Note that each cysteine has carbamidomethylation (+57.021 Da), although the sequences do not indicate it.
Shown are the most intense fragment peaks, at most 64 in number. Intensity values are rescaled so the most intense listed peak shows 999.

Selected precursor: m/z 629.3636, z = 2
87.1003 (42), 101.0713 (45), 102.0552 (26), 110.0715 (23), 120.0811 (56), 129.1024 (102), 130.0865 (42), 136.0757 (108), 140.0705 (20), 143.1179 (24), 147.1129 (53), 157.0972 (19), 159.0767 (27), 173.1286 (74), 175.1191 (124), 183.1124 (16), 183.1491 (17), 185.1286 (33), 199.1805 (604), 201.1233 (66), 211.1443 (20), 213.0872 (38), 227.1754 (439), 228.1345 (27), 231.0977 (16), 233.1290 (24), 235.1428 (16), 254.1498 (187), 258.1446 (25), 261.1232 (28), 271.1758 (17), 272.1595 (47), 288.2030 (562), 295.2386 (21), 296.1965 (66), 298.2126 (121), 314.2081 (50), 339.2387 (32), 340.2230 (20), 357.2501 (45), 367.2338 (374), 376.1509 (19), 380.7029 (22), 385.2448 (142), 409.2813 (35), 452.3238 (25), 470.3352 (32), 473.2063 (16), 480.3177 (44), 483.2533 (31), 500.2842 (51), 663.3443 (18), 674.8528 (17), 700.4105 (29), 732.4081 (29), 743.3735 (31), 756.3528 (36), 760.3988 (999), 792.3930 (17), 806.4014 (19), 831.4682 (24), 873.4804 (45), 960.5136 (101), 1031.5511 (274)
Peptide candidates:
1) IIASIPYPDIR | 99%
Theoretical neutral mass: 1256.7129 Da | Share of listed intensity explained: 83% | Bond coverage: 8 of 10 | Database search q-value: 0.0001 | Observed mass: 1256.713 Da
Assigned peaks:
87.1003 42 ?
101.0713 45 ?
102.0552 26 ?
110.0715 23 ?
120.0811 56 ?
129.1024 102 ?
130.0865 42 ?
136.0757 108 imm Y
140.0705 20 ?
143.1179 24 ?
147.1129 53 ?
157.0972 19 ?
159.0767 27 int AS
173.1286 74 int SI-CO
175.1191 124 y1+
183.1124 16 int SI-H2O
183.1491 17 int IP-CO
185.1286 33 int IA
199.1805 604 a2+
201.1233 66 int SI
211.1443 20 int IP
213.0872 38 int PD
227.1754 439 b2+
228.1345 27 ?
231.0977 16 ?
233.1290 24 int PY-CO
235.1428 16 ?
254.1498 187 int IAS-H2O
258.1446 25 ?
261.1232 28 int PY
271.1758 17 y2-NH3+
272.1595 47 int IAS
288.2030 562 y2+
295.2386 21 ?
296.1965 66 ?
298.2126 121 b3+
314.2081 50 ?
339.2387 32 ?
340.2230 20 ?
357.2501 45 a4+
367.2338 374 b4-H2O+
376.1509 19 int YPD
380.7029 22 y6++
385.2448 142 b4+
409.2813 35 ?
452.3238 25 ?
470.3352 32 ?
473.2063 16 int PYPD
480.3177 44 b5-H2O+
483.2533 31 y4-NH3+
500.2842 51 y4+
663.3443 18 y5+
674.8528 17 ?
700.4105 29 ?
732.4081 29 ?
743.3735 31 y6-NH3+
756.3528 36 ?
760.3988 999 y6+
792.3930 17 ?
806.4014 19 ?
831.4682 24 ?
873.4804 45 y7+
960.5136 101 y8+
1031.5511 274 y9+

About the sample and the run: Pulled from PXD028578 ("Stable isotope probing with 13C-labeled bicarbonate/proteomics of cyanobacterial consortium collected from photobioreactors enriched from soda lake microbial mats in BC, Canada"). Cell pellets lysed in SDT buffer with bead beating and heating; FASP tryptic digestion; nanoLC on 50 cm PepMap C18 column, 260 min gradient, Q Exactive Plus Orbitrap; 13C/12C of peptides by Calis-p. Recorded for this sample: organism: cyanobacterial consortium (Candidatus Phormidium alkaliphilum with heterotrophic bacteria); material: cell pellet; treatment: 13C-bicarbonate (2% 13C); setting: stirred photobioreactor, 16:8 h light:dark. Proteolysis: trypsin. Fragmentation: HCD.